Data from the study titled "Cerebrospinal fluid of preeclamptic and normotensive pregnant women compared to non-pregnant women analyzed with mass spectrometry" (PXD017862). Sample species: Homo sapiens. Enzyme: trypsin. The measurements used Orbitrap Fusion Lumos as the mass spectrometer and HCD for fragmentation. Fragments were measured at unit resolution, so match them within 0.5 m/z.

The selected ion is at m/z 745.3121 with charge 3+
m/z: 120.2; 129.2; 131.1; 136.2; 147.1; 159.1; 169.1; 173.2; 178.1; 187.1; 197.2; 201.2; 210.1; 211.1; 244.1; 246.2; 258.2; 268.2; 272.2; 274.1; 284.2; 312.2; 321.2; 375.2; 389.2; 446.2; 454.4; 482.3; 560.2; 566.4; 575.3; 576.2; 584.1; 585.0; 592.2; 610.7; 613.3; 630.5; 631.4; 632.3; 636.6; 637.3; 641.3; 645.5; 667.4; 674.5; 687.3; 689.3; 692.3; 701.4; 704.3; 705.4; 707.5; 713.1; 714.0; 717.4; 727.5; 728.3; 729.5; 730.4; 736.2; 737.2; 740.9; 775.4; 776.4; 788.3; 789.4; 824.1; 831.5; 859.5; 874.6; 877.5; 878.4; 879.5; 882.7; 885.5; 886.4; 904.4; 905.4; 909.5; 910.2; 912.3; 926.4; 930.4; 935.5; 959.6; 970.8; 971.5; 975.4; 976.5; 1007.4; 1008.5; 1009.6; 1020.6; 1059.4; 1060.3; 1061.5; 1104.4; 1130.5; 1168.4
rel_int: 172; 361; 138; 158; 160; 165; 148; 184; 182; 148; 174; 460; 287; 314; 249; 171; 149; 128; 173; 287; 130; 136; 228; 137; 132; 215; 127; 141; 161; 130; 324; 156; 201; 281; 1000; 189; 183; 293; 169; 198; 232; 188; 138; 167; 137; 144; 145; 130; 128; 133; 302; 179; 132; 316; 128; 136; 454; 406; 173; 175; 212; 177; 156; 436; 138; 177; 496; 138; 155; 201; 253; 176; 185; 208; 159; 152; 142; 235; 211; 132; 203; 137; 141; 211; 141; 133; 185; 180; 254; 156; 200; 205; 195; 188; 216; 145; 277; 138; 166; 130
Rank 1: VGEEDEEAAEAEAEAEEAERA, 99%
Monoisotopic mass: 2232.9142 Da; Precursor mass error: +0.1 ppm; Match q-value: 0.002; Protein: Neurosecretory protein VGF (VGF, O15240); Location: 378-398; Cleavage: one end was not made by the enzyme; Stretches of unproven order: V1-E10, R20-A21
Ion assignments: y2 at 246.2 | y3 at 375.2 | y4 at 446.2 | y5 at 575.3 | y6 at 704.3 | y7 at 775.4 | y8 at 904.4 | y9 at 975.4 | y10 at 1104.4 | b10 at 1059.4 | b11 at 1130.5 | b12^2+ at 630.5 | b14^2+ at 730.4 | y6-NH3 at 687.3 | a2 at 129.2 | b7 or y15^2+ at 788.3 | b9 or b18^2+ at 930.4 | y5 13C at 576.2 | y6 13C at 705.4 | y7 13C at 776.4 | y9 13C at 976.5 | b10 13C at 1060.3